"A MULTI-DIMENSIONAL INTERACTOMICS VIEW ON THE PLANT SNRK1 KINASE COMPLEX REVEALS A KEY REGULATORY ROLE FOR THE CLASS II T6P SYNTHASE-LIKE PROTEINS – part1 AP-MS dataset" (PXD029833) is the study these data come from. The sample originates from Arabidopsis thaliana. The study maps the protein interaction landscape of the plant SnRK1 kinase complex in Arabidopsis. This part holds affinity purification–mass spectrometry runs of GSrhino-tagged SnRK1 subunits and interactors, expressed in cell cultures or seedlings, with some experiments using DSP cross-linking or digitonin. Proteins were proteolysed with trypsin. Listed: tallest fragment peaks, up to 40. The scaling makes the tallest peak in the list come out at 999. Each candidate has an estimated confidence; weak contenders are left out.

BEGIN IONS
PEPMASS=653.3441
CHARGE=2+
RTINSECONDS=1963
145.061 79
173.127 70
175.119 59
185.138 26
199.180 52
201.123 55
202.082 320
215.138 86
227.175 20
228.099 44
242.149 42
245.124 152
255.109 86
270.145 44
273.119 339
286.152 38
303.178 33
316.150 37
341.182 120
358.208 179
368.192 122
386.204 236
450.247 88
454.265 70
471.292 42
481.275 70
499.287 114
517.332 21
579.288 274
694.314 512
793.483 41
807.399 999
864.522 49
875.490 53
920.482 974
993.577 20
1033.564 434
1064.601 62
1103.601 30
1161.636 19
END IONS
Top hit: SGGALLLDEFQR [99%]
Mass error: +0.9 ppm | Backbone bonds with an ion: 10 of 11 | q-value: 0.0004 | Observed mass: 1304.674 Da
Fragment ions: 807.399 = y6 | 920.482 = y7 | 694.314 = y5 | 1033.564 = y8 | 273.119 = b4 | 202.082 = b3 | 579.288 = y4 | 386.204 = b5 | 358.208 = a5 | 245.124 = a4 | 368.192 = b5-H2O | 499.287 = b6 | 450.247 = y3 | 255.109 = b4-H2O | 145.061 = b2 | 481.275 = b6-H2O | 175.119 = y1 | 199.180 = int LL-CO | 471.292 = a6 | 242.149 = int GAL | 286.152 = y2-NH3 | 303.178 = y2 | 227.175 = int LL | 1161.636 = y10